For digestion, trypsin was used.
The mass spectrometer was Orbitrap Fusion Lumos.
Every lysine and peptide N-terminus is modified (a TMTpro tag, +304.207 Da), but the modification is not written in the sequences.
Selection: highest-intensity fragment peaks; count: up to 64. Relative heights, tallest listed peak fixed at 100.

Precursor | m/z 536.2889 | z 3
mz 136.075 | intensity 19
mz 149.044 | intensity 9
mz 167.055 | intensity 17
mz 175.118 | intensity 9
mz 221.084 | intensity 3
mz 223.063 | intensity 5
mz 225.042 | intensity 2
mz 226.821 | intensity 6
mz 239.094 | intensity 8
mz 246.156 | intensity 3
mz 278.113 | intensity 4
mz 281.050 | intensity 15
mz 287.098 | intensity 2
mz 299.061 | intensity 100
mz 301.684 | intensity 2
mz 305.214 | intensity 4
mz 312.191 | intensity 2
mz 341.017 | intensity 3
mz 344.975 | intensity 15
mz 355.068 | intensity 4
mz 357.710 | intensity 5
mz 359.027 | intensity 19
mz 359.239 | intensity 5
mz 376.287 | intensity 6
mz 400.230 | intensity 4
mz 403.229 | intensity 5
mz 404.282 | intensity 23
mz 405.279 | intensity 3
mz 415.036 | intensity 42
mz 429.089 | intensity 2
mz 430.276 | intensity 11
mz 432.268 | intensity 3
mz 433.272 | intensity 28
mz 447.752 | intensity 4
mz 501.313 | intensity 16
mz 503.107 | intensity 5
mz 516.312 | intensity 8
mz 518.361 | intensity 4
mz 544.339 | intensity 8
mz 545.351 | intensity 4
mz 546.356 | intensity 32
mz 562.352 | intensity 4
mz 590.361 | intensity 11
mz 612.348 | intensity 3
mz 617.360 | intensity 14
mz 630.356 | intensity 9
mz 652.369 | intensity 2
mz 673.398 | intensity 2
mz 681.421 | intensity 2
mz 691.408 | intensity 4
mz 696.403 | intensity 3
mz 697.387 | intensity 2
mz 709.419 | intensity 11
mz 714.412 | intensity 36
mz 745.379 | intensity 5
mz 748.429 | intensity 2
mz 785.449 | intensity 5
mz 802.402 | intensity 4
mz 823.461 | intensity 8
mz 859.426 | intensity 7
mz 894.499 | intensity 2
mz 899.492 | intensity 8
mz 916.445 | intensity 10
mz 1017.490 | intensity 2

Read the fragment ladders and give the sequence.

The precursor at m/z 536.2889, charge 3+, has a neutral mass of 1605.845 Da.

y series, read from the C-terminus, starting from water plus a proton (19.018):
y1 175.118: +156.100 = R
y2 246.156: +71.038 = A
y3 359.239: +113.083 = L/I
y4 430.276: +71.037 = A
y5 501.313: +71.037 = A
y6 630.356: +129.043 = E
y7 745.379: +115.023 = D
y8 802.402: +57.023 = G
y9 859.426: +57.024 = G
y10 916.445: +57.019 = G
y11 1017.490: +101.045 = T
MH+ exceeds the last y ion by 589.36, corresponding to a gap that may be E + R, or V + W, after taking off the terminal +304.21 (this step gives no order)

b ladder as read from the N-terminus, with a proton (1.007) as the base:
b1 404.282: +403.275 = V with the terminal +304.21
b2 590.361: +186.079 = W
b3 691.408: +101.047 = T
b4 748.429: +57.021 = G

Assigned peptide VWTGGGDEAALAR, theoretical mass 1605.844 Da. The mass differences alone cannot distinguish L from I.

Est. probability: 99%
Fragment annotation: 404.282 (b1), 501.313 (y5), 430.276 (y4), 590.361 (b2), 916.445 (y10), 630.356 (y6), 175.118 (y1), 859.426 (y9), 376.287 (a1), 359.239 (y3), 745.379 (y7), 802.402 (y8), 691.408 (b3), 305.214 (cleaved tag), 612.348 (y6-H2O), 246.156 (y2), 287.098 (internal GGGD), 748.429 (b4), 1017.490 (y11), 673.398 (b3-H2O)
Looks chimeric with: QLYNAPTIVER/3 at m/z 536.64, with 403.229 (y3), 516.312 (y4), 546.356 (b2), 617.360 (y5), 709.419 (b3), 714.412 (y6), 785.449 (y7), 823.461 (b4), 894.499 (b5), 899.492 (y8)